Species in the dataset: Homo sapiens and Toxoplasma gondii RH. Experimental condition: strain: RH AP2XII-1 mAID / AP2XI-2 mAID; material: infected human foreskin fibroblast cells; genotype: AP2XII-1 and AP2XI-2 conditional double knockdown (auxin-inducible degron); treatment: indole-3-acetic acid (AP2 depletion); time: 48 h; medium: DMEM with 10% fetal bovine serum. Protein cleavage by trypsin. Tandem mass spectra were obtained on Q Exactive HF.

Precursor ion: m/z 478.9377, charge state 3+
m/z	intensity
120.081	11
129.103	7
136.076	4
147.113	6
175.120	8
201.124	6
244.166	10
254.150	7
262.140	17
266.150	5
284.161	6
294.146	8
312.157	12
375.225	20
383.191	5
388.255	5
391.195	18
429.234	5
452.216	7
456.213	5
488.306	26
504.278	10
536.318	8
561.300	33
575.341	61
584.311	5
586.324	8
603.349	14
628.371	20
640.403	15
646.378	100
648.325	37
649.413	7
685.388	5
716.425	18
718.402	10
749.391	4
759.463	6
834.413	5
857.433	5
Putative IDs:
* KLIEVGFSGLSER | 99%
Modifications: none; Chemical formula: C64H107N17O20; Share of listed intensity explained: 18%; Cleavages seen: 5 of 12; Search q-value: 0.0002; From protein: Glycylpeptide N-tetradecanoyltransferase (BN1205_039310, A0A125YVL3); Species: Toxoplasma gondii; Residues the ladder does not order: K1-G6, F7-S8, S11-E12
Peak annotations:
y_1 +R 175.120
y_3 +SE 391.195
y_4 +L 504.278
y_5 +G 561.300
b_6 640.403
y_8-H2O 834.413
Imm-F 120.081